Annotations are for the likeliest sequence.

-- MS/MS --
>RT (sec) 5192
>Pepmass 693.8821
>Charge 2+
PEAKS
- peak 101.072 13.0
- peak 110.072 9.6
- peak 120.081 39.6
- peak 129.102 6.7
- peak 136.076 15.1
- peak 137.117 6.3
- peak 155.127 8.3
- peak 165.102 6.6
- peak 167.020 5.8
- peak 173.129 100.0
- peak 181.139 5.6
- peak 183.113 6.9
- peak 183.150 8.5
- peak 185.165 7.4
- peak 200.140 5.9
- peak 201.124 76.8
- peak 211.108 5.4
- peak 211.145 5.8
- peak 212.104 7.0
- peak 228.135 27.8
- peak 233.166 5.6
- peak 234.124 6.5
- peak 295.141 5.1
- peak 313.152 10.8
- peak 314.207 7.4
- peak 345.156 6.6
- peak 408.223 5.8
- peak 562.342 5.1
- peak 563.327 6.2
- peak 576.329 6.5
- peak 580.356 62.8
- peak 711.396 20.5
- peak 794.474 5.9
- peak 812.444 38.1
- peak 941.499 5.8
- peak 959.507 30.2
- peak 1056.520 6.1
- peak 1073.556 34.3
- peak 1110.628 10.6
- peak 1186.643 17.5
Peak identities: 155.127 y1 +K(+8); 580.356 y5; 711.396 y6 +M; 812.444 y7 +T; 959.507 y8 +F; 1073.556 y9 +N; 1186.643 y10 +I; 201.124 b2 +TV; 314.207 b3 +I; 137.117 y1-H2O; 562.342 y5-H2O; 563.327 y5-NH3; 941.499 y8-H2O; 1056.520 y9-NH3; 183.113 b2-H2O; 173.129 a2; 200.140 IN-CO internal; 212.104 PN internal; 228.135 IN internal; 295.141 PNT-H2O internal; 313.152 PNT internal; 120.081 imm. F
Rank 1: TVINFTMPNTIK(+8), 0.99
Mods: a heavy SILAC label on K12
Molecular formula: C56[13C]6H103N13[15N]2O18S
Error: +2.0 ppm
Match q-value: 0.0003
From protein: Probable ATP-dependent RNA helicase DDX27 (DDX27, Q96GQ7)
Protein positions: 503-514
Observed mass: 1385.750 Da
Order not fixed by the main ion series: T1-V2, P8-I11

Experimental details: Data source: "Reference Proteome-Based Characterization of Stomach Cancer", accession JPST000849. Taxon: Homo sapiens. The proteins had been digested by trypsin. Instrument = Q Exactive; fragmentation = HCD.